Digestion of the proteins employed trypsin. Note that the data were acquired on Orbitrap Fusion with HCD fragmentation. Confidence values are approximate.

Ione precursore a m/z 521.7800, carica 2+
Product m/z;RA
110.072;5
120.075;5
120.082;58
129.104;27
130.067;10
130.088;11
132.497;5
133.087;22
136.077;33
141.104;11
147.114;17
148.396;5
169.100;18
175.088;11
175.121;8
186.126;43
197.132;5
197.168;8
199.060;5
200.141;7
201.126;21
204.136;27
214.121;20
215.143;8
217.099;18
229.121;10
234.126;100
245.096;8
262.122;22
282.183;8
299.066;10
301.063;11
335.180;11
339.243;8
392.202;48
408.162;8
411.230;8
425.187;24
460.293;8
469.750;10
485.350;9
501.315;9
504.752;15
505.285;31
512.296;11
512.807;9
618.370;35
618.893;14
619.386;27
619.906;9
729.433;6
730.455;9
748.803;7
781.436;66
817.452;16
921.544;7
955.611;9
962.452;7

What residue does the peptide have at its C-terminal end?
K (lysine).

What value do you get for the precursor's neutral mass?
With 1.00728 as the proton mass, (m/z − 1.00728) × 2 = 1041.545 Da.

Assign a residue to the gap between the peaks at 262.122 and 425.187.
The distance between the peaks is 163.065, which fits the residue mass of tyrosine (Y), 163.063.

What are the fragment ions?
147.114 -> y1 +K | 204.136 -> y2 +G | 335.180 -> y3 +M | 392.202 -> y4 +G | 505.285 -> y5 +L | 618.370 -> y6 +L | 781.436 -> y7 +Y | 262.122 -> b2 +NF | 425.187 -> b3 +Y | 129.104 -> y1-H2O | 130.088 -> y1-NH3 | 186.126 -> y2-H2O | 245.096 -> b2-NH3 | 408.162 -> b3-NH3 | 234.126 -> a2 | 120.082 -> F immonium | 136.077 -> Y immonium

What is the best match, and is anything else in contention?
NFYLLGMGK
Chance of being right: 99%

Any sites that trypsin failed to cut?
Zero missed sites.

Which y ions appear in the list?
y1, y2, y3, y4, y5, y6 and y7.

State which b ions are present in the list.
b2 and b3.

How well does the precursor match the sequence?
m/z (calc) = 521.7731; error = +13.1 ppm.